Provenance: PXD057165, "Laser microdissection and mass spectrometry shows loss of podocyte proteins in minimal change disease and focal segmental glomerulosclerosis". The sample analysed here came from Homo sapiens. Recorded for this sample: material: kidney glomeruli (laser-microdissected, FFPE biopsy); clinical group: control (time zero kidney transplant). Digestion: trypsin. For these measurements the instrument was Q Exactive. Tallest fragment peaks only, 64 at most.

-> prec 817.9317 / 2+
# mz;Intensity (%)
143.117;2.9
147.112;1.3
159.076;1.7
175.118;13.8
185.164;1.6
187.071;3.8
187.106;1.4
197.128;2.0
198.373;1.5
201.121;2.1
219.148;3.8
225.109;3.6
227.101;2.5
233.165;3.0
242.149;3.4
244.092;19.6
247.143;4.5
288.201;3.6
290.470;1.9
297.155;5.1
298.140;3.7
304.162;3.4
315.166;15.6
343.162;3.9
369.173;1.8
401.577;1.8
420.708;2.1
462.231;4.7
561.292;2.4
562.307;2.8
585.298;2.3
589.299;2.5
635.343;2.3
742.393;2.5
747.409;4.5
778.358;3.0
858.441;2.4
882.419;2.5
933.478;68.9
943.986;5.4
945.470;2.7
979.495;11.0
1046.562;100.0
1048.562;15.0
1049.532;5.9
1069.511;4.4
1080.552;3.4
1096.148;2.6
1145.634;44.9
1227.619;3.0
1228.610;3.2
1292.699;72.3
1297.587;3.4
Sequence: GEGVFVIDATC[Carbamidomethyl]VVIR [0.99]
Mods: carbamidomethylation on C11; Chemical formula: C72H119N19O22S; Calculated mass: 1633.8498 Da; Error: -0.6 ppm; Cleavages seen: 9 of 14; Organism: Homo sapiens; Measured neutral mass: 1633.849 Da; Stretches of unproven order: G1-E2, D8-A9, T10-V13
Explained peaks:
ion	m/z
a2	159.076
y1	175.118
b2	187.071
internal-VF-CO	219.148
b3	244.092
internal-VF	247.143
y2	288.201
internal-GVF	304.162
a4	315.166
b4	343.162
b6	589.299
y6	747.409
y8	933.478
y9	1046.562
y10	1145.634
y11	1292.699